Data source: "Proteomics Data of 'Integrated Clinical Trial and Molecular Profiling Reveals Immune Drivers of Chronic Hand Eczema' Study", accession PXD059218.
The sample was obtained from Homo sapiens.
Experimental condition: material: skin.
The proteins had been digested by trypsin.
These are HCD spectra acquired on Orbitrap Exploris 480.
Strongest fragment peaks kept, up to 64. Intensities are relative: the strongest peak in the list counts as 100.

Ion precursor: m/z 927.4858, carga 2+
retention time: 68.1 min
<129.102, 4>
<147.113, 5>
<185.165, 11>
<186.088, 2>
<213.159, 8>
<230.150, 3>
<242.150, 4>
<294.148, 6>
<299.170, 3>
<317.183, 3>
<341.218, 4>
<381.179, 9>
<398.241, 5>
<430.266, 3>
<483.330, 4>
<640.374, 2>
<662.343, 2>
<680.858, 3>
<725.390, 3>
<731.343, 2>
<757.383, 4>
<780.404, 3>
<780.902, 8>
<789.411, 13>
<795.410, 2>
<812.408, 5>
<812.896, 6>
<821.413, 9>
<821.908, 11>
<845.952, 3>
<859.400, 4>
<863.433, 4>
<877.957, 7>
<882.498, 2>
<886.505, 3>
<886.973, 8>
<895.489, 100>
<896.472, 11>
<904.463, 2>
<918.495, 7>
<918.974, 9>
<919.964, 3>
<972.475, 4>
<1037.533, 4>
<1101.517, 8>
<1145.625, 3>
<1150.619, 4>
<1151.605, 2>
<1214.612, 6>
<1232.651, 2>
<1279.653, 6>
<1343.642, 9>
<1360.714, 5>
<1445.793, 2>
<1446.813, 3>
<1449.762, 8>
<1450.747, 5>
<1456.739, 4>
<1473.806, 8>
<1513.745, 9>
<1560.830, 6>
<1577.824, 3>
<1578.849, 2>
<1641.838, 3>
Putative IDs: none found
Neutral mass: 1852.957 Da